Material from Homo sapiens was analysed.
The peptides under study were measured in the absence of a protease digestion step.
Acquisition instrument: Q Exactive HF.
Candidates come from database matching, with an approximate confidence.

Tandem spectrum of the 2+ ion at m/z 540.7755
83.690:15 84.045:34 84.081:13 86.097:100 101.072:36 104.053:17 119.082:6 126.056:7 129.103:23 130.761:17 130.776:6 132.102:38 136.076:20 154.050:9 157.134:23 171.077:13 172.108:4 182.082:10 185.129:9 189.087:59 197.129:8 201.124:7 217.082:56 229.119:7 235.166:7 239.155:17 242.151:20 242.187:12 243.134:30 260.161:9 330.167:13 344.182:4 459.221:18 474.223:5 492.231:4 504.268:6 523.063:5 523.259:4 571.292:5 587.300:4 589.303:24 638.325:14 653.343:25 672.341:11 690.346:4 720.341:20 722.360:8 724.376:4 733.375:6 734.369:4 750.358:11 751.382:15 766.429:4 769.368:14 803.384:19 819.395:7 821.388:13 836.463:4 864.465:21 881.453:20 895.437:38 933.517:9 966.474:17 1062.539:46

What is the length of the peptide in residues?
A total of 9 residues.

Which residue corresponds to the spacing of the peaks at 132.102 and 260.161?
Delta = 128.059; match: glutamine (Q) (residue mass 128.059).

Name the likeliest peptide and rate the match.
SELKMMTQL, 99%

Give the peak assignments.
132.102 y1; 260.161 y2; 751.382 y6; 864.465 y7; 217.082 b2; 330.167 b3; 589.303 b5; 720.341 b6; 821.388 b7; 242.151 y2-H2O; 243.134 y2-NH3; 344.182 y3-NH3; 733.375 y6-H2O; 734.369 y6-NH3; 571.292 b5-H2O; 803.384 b7-H2O; 189.087 a2; 242.187 int. LK; 492.231 int. KMMT; 504.268 int. LKMM; 84.045 imm E-H2O; 84.081 imm K-NH3; 86.097 imm L/I; 101.072 imm Q; 104.053 imm M

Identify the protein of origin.
Receptor-type tyrosine-protein kinase FLT3 (FLT3, P36888), residues 660 to 668.

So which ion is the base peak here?
Peak at m/z 86.097, assigned imm L/I: the immonium ion of leucine or isoleucine.